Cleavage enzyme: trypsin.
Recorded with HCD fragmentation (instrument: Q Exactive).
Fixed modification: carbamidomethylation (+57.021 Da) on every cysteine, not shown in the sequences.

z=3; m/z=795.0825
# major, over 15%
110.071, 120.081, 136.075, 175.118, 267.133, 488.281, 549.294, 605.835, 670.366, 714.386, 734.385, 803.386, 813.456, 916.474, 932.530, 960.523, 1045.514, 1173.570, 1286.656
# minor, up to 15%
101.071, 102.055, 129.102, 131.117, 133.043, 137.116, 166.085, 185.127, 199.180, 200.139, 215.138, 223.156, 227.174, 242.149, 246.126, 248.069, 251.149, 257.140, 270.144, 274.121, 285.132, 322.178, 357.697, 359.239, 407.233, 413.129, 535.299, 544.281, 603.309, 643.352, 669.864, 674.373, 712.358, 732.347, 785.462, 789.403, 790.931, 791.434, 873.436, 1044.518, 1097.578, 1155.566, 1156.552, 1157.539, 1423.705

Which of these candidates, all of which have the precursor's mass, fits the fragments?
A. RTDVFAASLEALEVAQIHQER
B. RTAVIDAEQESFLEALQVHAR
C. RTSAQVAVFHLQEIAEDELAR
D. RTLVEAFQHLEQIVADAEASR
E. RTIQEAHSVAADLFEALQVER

Pick C, RTSAQVAVFHLQEIAEDELAR.

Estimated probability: 99%
Marked peaks:
imm(Q): 101.071
imm(E): 102.055
imm(H): 110.071
imm(F): 120.081
y1: 175.118
IA internal: 185.127
HL-28 internal: 223.156
LQ internal: 242.149
HL internal: 251.149
FH-28 internal: 257.140
FH internal: 285.132
b6^2+: 322.178
b7^2+: 357.697
y3: 359.239
b8^2+: 407.233
y4: 488.281
b5: 544.281
b10^2+: 549.294
y5: 603.309
b11^2+: 605.835
b6: 643.352
b12^2+: 669.864
b12^2+ 13C: 670.366
y12^2+: 712.358
b7: 714.386
y6: 732.347
b13^2+: 734.385
a8: 785.462
p-17^3+: 789.403
b14^2+: 790.931
b14^2+ 13C: 791.434
y7: 803.386
b8: 813.456
y8: 916.474
a9: 932.530
b9: 960.523
y9: 1045.514
b10: 1097.578
y10-18: 1155.566
y10-17: 1156.552
y10: 1173.570
y11: 1286.656
y12: 1423.705